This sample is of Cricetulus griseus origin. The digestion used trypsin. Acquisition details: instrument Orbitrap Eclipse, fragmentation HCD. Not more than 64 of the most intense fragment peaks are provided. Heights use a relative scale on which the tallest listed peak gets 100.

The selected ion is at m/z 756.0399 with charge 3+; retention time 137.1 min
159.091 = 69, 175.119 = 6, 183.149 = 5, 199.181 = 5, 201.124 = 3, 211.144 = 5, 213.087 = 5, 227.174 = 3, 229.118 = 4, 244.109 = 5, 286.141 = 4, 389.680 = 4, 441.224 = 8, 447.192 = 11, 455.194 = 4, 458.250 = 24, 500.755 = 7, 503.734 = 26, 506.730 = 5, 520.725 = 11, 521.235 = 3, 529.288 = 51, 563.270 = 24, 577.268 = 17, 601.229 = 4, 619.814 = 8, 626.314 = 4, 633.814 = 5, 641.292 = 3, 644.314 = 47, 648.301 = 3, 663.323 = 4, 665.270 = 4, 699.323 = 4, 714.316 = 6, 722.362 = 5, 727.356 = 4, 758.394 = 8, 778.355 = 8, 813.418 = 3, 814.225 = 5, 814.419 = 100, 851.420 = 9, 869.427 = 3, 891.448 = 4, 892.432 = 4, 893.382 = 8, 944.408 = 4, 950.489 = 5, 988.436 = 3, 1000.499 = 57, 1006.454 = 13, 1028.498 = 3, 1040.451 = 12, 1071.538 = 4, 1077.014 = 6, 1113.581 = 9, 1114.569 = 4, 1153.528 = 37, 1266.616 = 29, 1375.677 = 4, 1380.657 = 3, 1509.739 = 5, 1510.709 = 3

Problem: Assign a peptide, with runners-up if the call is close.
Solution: LPDWEHLDFLWGLDAPWR, probability 99%

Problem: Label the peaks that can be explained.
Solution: 159.091 [imm W]; 175.119 [y_1]; 183.149 [a_2]; 201.124 [internal LD-28]; 211.144 [b_2]; 213.087 [internal PD]; 229.118 [internal LD]; 244.109 [internal WG]; 286.141 [internal GLD]; 389.680 [b_6^2]; 441.224 [y_3-17]; 458.250 [y_3]; 500.755 [y_8^2]; 503.734 [b_8^2]; 529.288 [y_4]; 577.268 [b_9^2]; 633.814 [b_10^2]; 641.292 [b_5]; 644.314 [y_5]; 665.270 [internal PDWEH]; 778.355 [b_6]; 813.418 [y_13^2]; 814.419 [y_7]; 869.427 [b_14^2]; 1000.499 [y_8]; 1006.454 [b_8]; 1028.498 [y_16^2]; 1077.014 [y_17^2]; 1113.581 [y_9]; 1153.528 [b_9]; 1266.616 [b_10]; 1375.677 [y_11]

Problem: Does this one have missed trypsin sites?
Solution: There are none.